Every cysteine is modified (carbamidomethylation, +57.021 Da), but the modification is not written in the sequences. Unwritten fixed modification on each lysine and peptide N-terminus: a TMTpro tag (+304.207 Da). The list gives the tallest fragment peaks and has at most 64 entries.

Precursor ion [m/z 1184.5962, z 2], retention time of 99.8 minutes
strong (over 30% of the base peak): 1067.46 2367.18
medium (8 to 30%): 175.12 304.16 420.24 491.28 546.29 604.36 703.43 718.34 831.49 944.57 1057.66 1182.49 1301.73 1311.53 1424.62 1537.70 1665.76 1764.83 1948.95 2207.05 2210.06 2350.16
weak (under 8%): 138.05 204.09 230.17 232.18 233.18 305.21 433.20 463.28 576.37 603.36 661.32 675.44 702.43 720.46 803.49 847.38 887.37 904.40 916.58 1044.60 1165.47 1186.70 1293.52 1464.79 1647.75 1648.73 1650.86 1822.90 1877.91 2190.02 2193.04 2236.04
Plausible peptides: {"DALVQLIEDYGEGDIEER": "secure"}
Molecular formula: C96[13C]7H163N23[15N]2O38
Share of listed intensity explained: 69%
From protein: Purine-rich element-binding protein gamma (Purg, A6IVT5)
Residues: 238-255
Explained peaks: y9+ = 1067.46, b3+ = 604.36, b4+ = 703.43, y4+ = 546.29, b5+ = 831.49, b1+ = 420.24, b6+ = 944.57, b2+ = 491.28, y12+ = 1424.62, y11+ = 1311.53, y6+ = 718.34, y14+ = 1665.76, y13+ = 1537.70, y10+ = 1182.49, b9+ = 1301.73, y17+ = 1948.95, y2+ = 304.16, y1+ = 175.12, b7+ = 1057.66, y15+ = 1764.83, y8+ = 904.40, y14-NH3+ = 1648.73, a3+ = 576.37, b8+ = 1186.70, y16+ = 1877.91, a4+ = 675.44, a5+ = 803.49, b14+ = 1822.90, whole tag = 305.21, y14-H2O+ = 1647.75, y3+ = 433.20, a2+ = 463.28, b10+ = 1464.79, y7+ = 847.38, y11-H2O+ = 1293.52, y10-NH3+ = 1165.47, a6+ = 916.58, y5+ = 661.32, b12+ = 1650.86, y8-NH3+ = 887.37

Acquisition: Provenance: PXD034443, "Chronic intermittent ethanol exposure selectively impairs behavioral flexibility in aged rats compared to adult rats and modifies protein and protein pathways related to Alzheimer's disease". Derived from Rattus norvegicus. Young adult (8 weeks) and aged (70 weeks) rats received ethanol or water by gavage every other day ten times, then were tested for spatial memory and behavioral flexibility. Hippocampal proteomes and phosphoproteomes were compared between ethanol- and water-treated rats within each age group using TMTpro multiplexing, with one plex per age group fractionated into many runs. Conditions of this sample: material: hippocampus; time: aged (70 weeks old at start); tmt mix: ethanol gavage and water gavage rats; fraction: 13. The peptides come from proteins digested with trypsin. These spectra were measured on Q Exactive HF.